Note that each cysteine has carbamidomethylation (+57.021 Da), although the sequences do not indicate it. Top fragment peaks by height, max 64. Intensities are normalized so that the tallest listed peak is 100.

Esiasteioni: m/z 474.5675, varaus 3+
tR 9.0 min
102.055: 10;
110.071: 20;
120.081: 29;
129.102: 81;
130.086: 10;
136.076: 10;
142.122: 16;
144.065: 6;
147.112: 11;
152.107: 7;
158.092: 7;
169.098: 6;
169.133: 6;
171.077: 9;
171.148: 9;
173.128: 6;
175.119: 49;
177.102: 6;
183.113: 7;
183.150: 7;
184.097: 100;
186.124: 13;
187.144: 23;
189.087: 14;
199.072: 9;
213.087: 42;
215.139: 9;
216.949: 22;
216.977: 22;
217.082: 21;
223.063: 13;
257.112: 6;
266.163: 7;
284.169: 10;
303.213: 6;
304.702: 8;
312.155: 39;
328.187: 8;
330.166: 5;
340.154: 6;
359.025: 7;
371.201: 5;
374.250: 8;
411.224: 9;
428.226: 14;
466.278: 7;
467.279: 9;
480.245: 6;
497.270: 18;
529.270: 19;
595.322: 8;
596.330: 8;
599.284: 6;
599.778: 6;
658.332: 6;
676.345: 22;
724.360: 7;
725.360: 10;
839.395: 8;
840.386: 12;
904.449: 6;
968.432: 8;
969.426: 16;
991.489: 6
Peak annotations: {"imm. H": 110.071, "imm. F": 120.081, "y(1)-H2O": 129.102, "y(1)-NH3": 130.086, "y(1)": 147.112, "y(3)-H2O²⁺": 177.102, "a(2)": 187.144, "b(2)": 215.139, "y(2)-H2O": 266.163, "y(2)": 284.169, "b(3)-H2O": 312.155, "b(3)": 330.166, "y(3)": 371.201, "y(4)": 428.226, "y(5)": 529.270, "y(6)-H2O": 658.332, "y(6)": 676.345, "y(7)": 904.449, "y(8)": 991.489}
Top candidate: LTDTSK[+100.0160]FTGSHK - 99%
Chemical formula: C61H96N16O23; Precursor error: -1.9 ppm; Taxon: Mus musculus; Order not fixed by the main ion series: L1-T2

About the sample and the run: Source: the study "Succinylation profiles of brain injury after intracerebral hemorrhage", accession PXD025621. organism=Mus musculus. The study asks how lysine succinylation of brain proteins changes after intracerebral hemorrhage in mice. Hemorrhage was induced by collagenase injection into the left striatum, with saline-injected sham controls. Brain tissue was taken 3 days later for label-free quantitative succinylproteomics, with three biological replicates per group. The proteins underwent trypsin digestion. Acquisition details: instrument Q Exactive HF, fragmentation HCD.